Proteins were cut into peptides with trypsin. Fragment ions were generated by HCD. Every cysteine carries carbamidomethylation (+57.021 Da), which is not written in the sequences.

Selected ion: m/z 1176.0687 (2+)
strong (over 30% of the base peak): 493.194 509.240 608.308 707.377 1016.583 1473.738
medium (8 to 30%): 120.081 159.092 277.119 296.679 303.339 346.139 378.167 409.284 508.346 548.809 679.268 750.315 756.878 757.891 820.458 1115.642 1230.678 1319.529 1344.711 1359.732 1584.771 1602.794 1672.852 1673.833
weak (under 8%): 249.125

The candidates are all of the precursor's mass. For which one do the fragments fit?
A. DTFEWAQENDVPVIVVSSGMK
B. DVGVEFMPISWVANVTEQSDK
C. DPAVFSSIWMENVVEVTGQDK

Choice A (DTFEWAQENDVPVIVVSSGMK). Compare the matched b and y ions: 13 for A, 0 for B and 0 for C.

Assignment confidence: secure
Peak identities:
120.081 → F immonium
159.092 → W immonium
249.125 → TF internal
277.119 → FE internal
346.139 → b3-H2O
378.167 → TFE internal
409.284 → VPVI internal
493.194 → b4
508.346 → PVIVV internal
509.240 → y5
608.308 → y6
679.268 → b5
707.377 → y7
750.315 → b6
820.458 → y8
1016.583 → y10
1115.642 → y11
1230.678 → y12
1344.711 → y13
1473.738 → y14
1584.771 → y15-NH3
1672.852 → y16